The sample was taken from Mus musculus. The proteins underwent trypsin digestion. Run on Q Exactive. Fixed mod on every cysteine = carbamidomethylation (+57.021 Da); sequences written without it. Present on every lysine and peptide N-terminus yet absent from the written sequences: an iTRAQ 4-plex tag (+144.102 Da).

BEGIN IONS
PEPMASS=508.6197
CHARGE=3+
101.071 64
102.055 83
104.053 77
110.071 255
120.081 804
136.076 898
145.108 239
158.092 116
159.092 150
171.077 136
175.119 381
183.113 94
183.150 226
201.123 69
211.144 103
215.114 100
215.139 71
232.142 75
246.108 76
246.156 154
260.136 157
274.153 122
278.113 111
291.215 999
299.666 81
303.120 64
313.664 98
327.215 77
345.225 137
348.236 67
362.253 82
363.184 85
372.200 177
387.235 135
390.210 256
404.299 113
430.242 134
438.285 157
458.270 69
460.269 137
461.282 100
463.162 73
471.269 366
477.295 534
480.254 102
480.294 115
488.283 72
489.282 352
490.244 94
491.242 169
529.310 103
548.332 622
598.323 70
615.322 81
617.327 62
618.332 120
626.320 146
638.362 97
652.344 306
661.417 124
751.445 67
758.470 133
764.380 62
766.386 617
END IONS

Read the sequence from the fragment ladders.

The precursor sits at m/z 508.6197 with charge 3+, so the neutral mass is 1522.837 Da.

Reading from the C-terminal end, the y series starts at water plus a proton (19.018):
y1 291.215: +272.197 = K(+144.10)
y2 477.295: +186.080 = W
y3 548.332: +71.037 = A
y4 661.417: +113.085 = L/I
y5 758.470: +97.053 = P
Interval from the last y ion to the full peptide (MH+): 765.37 = an open gap

b series, N-terminal end first, starting from the mass of a proton (1.007):
b1 232.142: +231.135 = S with the terminal +144.10
b3 390.210: +158.068 = maybe A + S, or G + T; order not shown
b4 489.282: +99.072 = V
b5 652.344: +163.062 = Y
b6 766.386: +114.042 = N

Sequence with mass gaps: S[158.068 Da]VYNPLAWK. Leu and Ile weigh the same, so both are written L.

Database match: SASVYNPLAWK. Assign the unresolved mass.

AS weighs 158.069, for the gap of 158.068.
Its calculated mass is 1522.839 Da, and the precursor gives 1522.837.

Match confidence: 99%
Explained peaks:
136.076 imm Y
145.108 cleaved tag
159.092 imm W
183.150 internal-PL-CO
211.144 internal-PL
232.142 b1
278.113 internal-YN
291.215 y1
372.200 b3-H2O
390.210 b3
460.269 y2-NH3
461.282 a4
471.269 b4-H2O
477.295 y2
489.282 b4
548.332 y3
652.344 b5
661.417 y4
758.470 y5
766.386 b6